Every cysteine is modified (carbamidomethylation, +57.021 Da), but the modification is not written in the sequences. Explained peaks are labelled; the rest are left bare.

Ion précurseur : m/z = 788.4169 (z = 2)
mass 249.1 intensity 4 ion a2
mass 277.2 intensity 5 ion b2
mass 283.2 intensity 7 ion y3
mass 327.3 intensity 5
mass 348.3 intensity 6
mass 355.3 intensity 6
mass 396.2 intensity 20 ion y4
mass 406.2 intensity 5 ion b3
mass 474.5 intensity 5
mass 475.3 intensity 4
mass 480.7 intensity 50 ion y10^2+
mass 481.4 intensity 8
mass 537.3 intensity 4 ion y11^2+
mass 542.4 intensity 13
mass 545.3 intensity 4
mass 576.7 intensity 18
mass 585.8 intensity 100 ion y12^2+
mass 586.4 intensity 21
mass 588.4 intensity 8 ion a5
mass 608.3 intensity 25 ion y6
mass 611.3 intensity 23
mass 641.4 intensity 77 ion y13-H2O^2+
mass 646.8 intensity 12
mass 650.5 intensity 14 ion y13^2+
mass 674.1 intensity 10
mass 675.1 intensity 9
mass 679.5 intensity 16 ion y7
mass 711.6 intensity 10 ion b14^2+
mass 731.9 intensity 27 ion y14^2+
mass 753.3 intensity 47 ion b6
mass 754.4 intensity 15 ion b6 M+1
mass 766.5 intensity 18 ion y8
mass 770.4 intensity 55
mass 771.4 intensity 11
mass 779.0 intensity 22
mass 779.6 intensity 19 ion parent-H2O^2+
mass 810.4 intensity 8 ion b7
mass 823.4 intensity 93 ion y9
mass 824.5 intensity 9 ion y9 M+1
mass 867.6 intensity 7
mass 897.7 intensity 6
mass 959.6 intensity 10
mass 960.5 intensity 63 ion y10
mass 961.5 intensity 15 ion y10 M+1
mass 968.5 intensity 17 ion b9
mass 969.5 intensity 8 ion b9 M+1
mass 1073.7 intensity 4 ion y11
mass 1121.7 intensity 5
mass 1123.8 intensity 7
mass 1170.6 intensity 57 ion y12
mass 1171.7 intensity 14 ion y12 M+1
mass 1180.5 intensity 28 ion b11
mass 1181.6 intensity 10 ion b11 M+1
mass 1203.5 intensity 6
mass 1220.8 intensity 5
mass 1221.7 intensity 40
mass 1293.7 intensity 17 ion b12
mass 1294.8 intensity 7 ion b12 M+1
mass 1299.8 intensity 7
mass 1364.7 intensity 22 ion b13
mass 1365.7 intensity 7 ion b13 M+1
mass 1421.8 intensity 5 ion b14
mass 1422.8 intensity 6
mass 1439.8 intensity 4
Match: LYEPIHGSAPDIAGK(+8) 99%
Mods: a heavy SILAC label on K15 | Calculated monoisotopic mass: 1574.8184 Da | Precursor error: +0.5 ppm | Intensity explained: 72% | Protein match: 3-isopropylmalate dehydrogenase (leuB, P65100) | Organism: Staphylococcus aureus | Stretches of unproven order: P10-D11

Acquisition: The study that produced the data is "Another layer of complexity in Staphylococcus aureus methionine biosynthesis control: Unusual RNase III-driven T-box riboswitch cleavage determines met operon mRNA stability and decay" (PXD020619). Sample source (organism): Staphylococcus aureus subsp. aureus str. Newman. Experimental condition: strain: Newman; material: cells; medium: chemically defined medium without methionine; treatment: methionine addition after methionine deprivation; dose: 10 mM methionine. Enzymatic digestion was performed using trypsin. Fragment masses are of low resolution, good to about 0.5 m/z.